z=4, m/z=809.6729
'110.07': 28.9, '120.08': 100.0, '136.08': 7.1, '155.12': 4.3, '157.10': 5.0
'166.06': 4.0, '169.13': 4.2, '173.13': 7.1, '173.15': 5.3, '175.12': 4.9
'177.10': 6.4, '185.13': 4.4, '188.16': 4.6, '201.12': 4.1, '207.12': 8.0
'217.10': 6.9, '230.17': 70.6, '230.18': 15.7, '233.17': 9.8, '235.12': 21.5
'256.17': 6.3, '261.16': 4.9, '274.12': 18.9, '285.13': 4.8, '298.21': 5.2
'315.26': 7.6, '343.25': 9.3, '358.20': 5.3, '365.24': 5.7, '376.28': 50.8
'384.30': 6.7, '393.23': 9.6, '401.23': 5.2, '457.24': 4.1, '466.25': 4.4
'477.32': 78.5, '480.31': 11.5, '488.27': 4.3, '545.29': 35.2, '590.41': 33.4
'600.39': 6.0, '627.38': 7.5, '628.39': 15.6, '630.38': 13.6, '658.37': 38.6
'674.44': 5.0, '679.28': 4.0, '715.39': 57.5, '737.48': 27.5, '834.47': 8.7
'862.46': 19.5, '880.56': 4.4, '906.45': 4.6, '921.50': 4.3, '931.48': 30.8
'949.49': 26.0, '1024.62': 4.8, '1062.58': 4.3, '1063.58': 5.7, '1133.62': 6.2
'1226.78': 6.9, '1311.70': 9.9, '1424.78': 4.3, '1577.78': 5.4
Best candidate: (tmt)-GNSGLGFSIAGGTDNPHIGDDSSIFITK(tmt) (prob. 0.99)
Elemental formula: C136[13C]8H225N35[15N]2O47
Precursor error: +1.9 ppm
Cleavages seen: 17 of 27
Protein match: Disks large homolog 1 (DLG1, Q12959)
Species: Homo sapiens
Peak identities: 376.28 y1; 477.32 y2; 590.41 y3; 737.48 y4; 1024.62 y7; 1311.70 y10; 1424.78 y11; 401.23 b2; 488.27 b3; 545.29 b4; 658.37 b5; 715.39 b6; 862.46 b7; 949.49 b8; 1062.58 b9; 1133.62 b10; 1577.78 b15; 906.45 b17^2+; 931.48 b8-H2O; 630.38 a5; 834.47 a7; 921.50 a8; 173.13 SI-CO internal; 185.13 IA internal; 201.12 SI internal; 207.12 PH-CO internal; 233.17 IF-CO internal; 235.12 PH internal; 261.16 IF internal; 110.07 Imm-H; 120.08 Imm-F; 230.17 tag ion

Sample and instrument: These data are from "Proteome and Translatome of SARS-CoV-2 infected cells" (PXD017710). Source species: Homo sapiens. Sample conditions: run type: fraction series; material: cells; fraction: 7. enzyme=trypsin. Acquired on Q Exactive HF with HCD.